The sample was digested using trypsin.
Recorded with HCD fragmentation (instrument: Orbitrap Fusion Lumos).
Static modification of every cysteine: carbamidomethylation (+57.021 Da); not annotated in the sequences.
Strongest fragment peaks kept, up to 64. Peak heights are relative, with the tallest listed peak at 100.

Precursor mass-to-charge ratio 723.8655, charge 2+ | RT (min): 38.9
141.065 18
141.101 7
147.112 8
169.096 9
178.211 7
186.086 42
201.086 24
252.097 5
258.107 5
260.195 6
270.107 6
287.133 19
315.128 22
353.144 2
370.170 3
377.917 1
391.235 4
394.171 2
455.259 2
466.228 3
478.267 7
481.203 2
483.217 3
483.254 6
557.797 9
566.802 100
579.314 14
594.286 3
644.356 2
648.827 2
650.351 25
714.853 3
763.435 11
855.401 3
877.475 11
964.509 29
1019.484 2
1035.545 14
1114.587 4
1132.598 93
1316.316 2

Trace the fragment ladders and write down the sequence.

Since the precursor at m/z 723.8655 has charge 2+, its neutral mass is 1445.716 Da.

y ions, from the C-terminus, starting at water plus a proton (19.018):
y1 147.112: +128.094 = K
y2 260.195: +113.083 = L/I
y3 391.235: +131.040 = M
y4 478.267: +87.032 = S
y5 579.314: +101.047 = T
y6 650.351: +71.037 = A
y7 763.435: +113.084 = L/I
y8 877.475: +114.040 = N
y9 964.509: +87.034 = S
y10 1035.545: +71.036 = A
y11 1132.598: +97.053 = P
Gap between the last y ion and the whole peptide (MH+): 314.13 = possibly Q + W

Stepping through the b ions from the N-terminus, beginning from a proton (1.007):
b 186.086: +185.079 = possibly A + N, or G + Q
b 315.128: +129.042 = E
b 483.217: +168.089 = possibly A + P

Reading, N- to C-terminus: [185.079]EPASNLATSMLK (unresolved stretches are given as masses). Mass does not tell L from I, so L stands for either.

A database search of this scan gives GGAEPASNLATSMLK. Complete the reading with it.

185.079 Da is GGA, whose residues add up to 185.080.
Peptide mass: 1445.718 Da (calculated).

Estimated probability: 99%
Peaks accounted for:
566.802 y11++
1132.598 y11
186.086 b3
964.509 y9
650.351 y6
201.086 internal-AE
315.128 b4
287.133 a4
1035.545 y10
579.314 y5
763.435 y7
877.475 y8
169.096 internal-PA
557.797 y11-H2O++
147.112 y1
478.267 y4
141.101 internal-PA-CO
260.195 y2
483.254 internal-PASNL
258.107 internal-GAE
1114.587 y11-H2O
391.235 y3
483.217 b6
370.170 internal-PASN
714.853 precursor-H2O++
394.171 b5-H2O